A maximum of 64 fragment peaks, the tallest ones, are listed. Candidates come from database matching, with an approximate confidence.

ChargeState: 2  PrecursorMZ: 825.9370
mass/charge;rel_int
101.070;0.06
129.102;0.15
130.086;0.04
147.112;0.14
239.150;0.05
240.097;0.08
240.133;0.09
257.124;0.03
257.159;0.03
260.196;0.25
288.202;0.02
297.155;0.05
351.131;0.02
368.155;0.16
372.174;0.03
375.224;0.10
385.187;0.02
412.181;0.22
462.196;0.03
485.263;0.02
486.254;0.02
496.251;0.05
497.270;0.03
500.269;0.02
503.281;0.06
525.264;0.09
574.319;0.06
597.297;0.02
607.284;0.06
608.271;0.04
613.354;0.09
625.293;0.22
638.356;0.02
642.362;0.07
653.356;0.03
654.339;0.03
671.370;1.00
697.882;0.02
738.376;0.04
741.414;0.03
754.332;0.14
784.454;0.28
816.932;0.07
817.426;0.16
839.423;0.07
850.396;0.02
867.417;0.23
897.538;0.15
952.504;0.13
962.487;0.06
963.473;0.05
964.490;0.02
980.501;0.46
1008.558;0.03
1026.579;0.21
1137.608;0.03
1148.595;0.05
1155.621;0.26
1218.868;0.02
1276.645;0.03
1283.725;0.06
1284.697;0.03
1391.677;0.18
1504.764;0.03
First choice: [Gln->pyro-Glu]-QQQKEELLPAQDIK, almost certain
Error: -1.8 ppm | Matched intensity: 91% | Backbone bonds with an ion: 12 of 13 | Organism: Homo sapiens | Precursor neutral mass: 1649.859 Da | Order not fixed by the main ion series: Q1-Q2
Annotation:
| m/z | ion |
|---|---|
| 101.070 | Imm-Q |
| 129.102 | y1-H2O |
| 130.086 | y1-NH3 |
| 147.112 | y1 |
| 240.097 | b2 |
| 257.124 | internal QQ |
| 257.159 | internal QK |
| 260.196 | y2 |
| 297.155 | internal PAQ |
| 351.131 | b3-NH3 |
| 368.155 | b3 |
| 372.174 | internal EEL |
| 375.224 | y3 |
| 412.181 | internal PAQD |
| 486.254 | y4-NH3 |
| 496.251 | b4 |
| 500.269 | internal KEEL |
| 503.281 | y4 |
| 525.264 | internal PAQDI |
| 574.319 | y5 |
| 597.297 | a5 |
| 607.284 | b5-H2O |
| 608.271 | b5-NH3 |
| 625.293 | b5 |
| 642.362 | y11++ |
| 653.356 | y6-H2O |
| 654.339 | y6-NH3 |
| 671.370 | y6 |
| 697.882 | y12-NH3++ |
| 754.332 | b6 |
| 784.454 | y7 |
| 816.932 | precursor-H2O++ |
| 817.426 | precursor-NH3++ |
| 839.423 | a7 |
| 850.396 | b7-NH3 |
| 867.417 | b7 |
| 897.538 | y8 |
| 952.504 | a8 |
| 962.487 | b8-H2O |
| 963.473 | b8-NH3 |
| 980.501 | b8 |
| 1026.579 | y9 |
| 1137.608 | y10-H2O |
| 1148.595 | b10 |
| 1155.621 | y10 |
| 1276.645 | b11 |
| 1283.725 | y11 |
| 1391.677 | b12 |
| 1504.764 | b13 |

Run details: The sample comes from Homo sapiens. Method used for fragmentation: HCD.